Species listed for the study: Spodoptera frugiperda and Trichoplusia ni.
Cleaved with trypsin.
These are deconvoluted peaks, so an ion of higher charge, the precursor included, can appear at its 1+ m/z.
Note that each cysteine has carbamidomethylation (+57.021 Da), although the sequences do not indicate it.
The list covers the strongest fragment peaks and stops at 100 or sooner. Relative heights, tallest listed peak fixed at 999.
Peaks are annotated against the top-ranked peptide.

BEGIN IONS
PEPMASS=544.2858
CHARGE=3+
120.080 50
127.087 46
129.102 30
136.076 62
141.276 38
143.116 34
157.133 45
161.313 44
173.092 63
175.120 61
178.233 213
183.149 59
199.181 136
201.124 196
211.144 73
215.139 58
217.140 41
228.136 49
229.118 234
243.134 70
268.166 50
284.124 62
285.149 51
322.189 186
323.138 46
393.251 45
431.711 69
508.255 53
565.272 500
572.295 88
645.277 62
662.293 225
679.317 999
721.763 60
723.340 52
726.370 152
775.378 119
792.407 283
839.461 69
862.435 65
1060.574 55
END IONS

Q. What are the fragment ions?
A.
* 175.12 = y1 +R
* 322.19 = y2 +F
* 508.26 = y4 +GE
* 565.27 = y5 +G
* 679.32 = y6 +N
* 792.41 = y7 +L
* 229.12 = b2 +VE
* 572.30 = b5 +IET
* 726.37 = b7 +PG
* 839.46 = b8 +I
* 662.29 = y6-NH3
* 775.38 = y7-NH3
* 201.12 = a2
* 215.14 = internal-EI-CO
* 228.14 = internal-LN
* 243.13 = internal-EI
* 268.17 = internal-PGI
* 120.08 = imm F

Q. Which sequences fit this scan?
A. VEIETPGILNGGEFR (99%)